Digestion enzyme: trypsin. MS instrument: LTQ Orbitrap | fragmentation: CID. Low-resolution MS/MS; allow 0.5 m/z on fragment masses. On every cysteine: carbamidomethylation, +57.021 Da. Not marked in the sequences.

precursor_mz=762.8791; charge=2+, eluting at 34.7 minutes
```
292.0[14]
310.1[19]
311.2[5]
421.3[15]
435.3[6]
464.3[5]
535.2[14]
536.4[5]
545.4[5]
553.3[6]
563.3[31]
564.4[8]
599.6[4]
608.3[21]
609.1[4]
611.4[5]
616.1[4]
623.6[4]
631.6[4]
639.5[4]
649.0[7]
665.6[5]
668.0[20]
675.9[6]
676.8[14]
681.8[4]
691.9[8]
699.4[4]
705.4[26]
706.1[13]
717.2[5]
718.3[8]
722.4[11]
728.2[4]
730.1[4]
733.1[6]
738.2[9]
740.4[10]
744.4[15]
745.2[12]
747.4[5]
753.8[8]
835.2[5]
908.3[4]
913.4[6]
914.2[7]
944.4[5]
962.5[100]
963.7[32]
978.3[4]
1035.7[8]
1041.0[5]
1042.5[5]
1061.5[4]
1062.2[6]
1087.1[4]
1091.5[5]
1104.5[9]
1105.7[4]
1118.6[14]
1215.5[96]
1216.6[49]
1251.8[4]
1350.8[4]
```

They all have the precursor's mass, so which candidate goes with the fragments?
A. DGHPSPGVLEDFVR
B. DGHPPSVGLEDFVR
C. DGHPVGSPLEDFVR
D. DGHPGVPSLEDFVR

Select D (DGHPGVPSLEDFVR). Matched b and y fragment ions: 14 for A, 15 for B, 16 for C and 18 for D.

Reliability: 0.99
Peak assignments:
* 421.3 = y3 +FVR
* 962.5 = y8
* 1061.5 = y9 +V
* 1118.6 = y10 +G
* 1215.5 = y11 +P
* 608.3 = y11^2+
* 676.8 = y12^2+ +H
* 705.4 = y13^2+ +G
* 310.1 = b3 +DGH
* 464.3 = b5 +PG
* 563.3 = b6 +V
* 747.4 = b8 +PS
* 1104.5 = b11 +LED
* 944.4 = y8-18
* 668.0 = y12-18^2+
* 292.0 = b3-18
* 545.4 = b6-18
* 535.2 = a6
* 753.8 = prec-18^2+
* 564.4 = b6 13C
* 963.7 = y8 13C
* 1105.7 = b11 13C
* 1216.6 = y11 13C